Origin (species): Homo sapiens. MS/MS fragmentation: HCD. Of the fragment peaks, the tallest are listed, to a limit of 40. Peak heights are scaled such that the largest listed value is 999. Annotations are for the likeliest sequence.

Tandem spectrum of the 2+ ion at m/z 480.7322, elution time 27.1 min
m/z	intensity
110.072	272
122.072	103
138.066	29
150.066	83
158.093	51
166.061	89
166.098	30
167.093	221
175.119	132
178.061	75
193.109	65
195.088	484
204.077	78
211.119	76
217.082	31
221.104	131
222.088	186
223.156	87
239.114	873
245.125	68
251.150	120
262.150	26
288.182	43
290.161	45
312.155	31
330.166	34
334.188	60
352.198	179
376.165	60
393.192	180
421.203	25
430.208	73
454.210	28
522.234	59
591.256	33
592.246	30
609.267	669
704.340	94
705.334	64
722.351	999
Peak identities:
mz,ion
175.119,y1 +R
262.150,y2 +S
393.192,y3 +M
522.234,y4 +E
609.267,y5 +S
722.351,y6 +L
430.208,y7^2 +H
239.114,b2 +TH
352.198,b3 +L
158.093,y1-NH3
245.125,y2-NH3
376.165,y3-NH3
591.256,y5-H2O
592.246,y5-NH3
704.340,y6-H2O
421.203,y7-H2O^2
221.104,b2-H2O
334.188,b3-H2O
211.119,a2
217.082,internal-SE
223.156,internal-HL-CO
251.150,internal-HL
312.155,internal-LSE-H2O
330.166,internal-LSE
110.072,Imm-H
First choice: THLSEMSR (0.99)
PTMs: none | Calculated mass: 959.4495 Da | Intensity explained: 73% | Neutral mass: 959.450 Da | Order taken from the database: none